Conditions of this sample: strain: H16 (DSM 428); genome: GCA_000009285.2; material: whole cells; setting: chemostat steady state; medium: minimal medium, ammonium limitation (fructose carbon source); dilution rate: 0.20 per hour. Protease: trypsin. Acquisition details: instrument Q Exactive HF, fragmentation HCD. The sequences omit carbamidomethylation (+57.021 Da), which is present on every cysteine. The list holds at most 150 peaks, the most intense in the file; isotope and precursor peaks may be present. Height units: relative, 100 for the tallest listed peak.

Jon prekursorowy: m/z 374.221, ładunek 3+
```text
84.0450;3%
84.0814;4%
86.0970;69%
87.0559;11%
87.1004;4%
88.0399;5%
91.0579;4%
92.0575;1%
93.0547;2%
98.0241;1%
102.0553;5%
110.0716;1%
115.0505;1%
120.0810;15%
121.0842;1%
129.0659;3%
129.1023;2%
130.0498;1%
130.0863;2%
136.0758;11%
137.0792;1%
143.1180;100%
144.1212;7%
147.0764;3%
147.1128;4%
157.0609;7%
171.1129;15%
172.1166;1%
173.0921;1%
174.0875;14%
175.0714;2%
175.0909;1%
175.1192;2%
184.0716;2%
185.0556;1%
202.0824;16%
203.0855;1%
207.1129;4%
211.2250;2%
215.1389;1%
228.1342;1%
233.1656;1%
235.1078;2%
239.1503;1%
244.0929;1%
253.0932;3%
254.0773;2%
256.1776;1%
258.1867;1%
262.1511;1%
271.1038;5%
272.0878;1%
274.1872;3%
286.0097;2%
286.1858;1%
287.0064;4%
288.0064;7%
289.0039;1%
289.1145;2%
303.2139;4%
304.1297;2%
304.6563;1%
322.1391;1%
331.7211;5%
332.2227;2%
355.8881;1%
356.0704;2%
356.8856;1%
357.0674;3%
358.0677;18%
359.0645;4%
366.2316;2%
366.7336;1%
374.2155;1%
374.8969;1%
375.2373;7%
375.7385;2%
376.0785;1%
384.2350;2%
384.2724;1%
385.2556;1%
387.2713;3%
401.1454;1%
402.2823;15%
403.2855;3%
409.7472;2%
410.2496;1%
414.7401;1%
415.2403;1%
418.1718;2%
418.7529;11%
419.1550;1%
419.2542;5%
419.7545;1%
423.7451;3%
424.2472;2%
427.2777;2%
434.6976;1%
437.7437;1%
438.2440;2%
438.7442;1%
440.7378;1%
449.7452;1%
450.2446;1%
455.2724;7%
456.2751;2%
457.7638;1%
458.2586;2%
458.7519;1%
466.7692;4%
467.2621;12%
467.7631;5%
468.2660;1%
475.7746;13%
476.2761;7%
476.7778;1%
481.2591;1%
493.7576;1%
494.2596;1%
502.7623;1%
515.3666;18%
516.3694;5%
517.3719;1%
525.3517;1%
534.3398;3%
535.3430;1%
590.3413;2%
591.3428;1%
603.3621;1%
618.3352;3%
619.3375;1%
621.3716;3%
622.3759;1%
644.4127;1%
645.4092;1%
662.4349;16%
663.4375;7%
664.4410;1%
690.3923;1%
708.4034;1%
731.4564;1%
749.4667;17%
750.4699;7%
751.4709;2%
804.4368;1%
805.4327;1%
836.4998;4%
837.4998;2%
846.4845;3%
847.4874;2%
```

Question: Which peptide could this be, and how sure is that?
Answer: GLNSSFIVRK
P(correct): 99%

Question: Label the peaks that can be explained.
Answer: 147.1128 = y1, 303.2139 = y2, 402.2823 = y3, 515.3666 = y4, 258.1867 = y4²⁺, 662.4349 = y5, 331.7211 = y5²⁺, 749.4667 = y6, 836.4998 = y7, 418.7529 = y7²⁺, 475.7746 = y8²⁺, 171.1129 = b2, 129.1023 = y1-H2O, 130.0863 = y1-NH3, 286.1858 = y2-NH3, 384.2724 = y3-H2O, 385.2556 = y3-NH3, 731.4564 = y6-H2O, 366.2316 = y6-H2O²⁺, 409.7472 = y7-H2O²⁺, 466.7692 = y8-H2O²⁺, 467.2621 = y8-NH3²⁺, 143.1180 = a2, 147.0764 = SS-CO internal, 157.0609 = SS-H2O internal, 174.0875 = NS-CO internal, 175.0714 = SS internal, 184.0716 = NS-H2O internal, 202.0824 = NS internal, 207.1129 = SF-CO internal, 228.1342 = LN internal, 235.1078 = SF internal, 256.1776 = VR internal, 271.1038 = NSS-H2O internal, 289.1145 = NSS internal, 304.1297 = SSF-H2O internal, 322.1391 = SSF internal, 84.0814 = immonium K-NH3, 86.0970 = immonium L/I, 87.0559 = immonium N, 120.0810 = immonium F, 87.1004 = immonium L/I+i, 121.0842 = immonium F+i, 144.1212 = a2+i, 172.1166 = b2+i, 175.0909 = NS-CO internal+i, 203.0855 = NS internal+i, 332.2227 = y5²⁺+i, 366.7336 = y6-H2O²⁺+i, 403.2855 = y3+i, 410.2496 = y7-H2O²⁺+i, 419.2542 = y7²⁺+i, 419.7545 = y7²⁺+2i, 467.7631 = y8-NH3²⁺+i, 468.2660 = y8-NH3²⁺+2i, 476.2761 = y8²⁺+i, 476.7778 = y8²⁺+2i, 516.3694 = y4+i, 517.3719 = y4+2i, 663.4375 = y5+i, 664.4410 = y5+2i, 750.4699 = y6+i, 751.4709 = y6+2i, 837.4998 = y7+i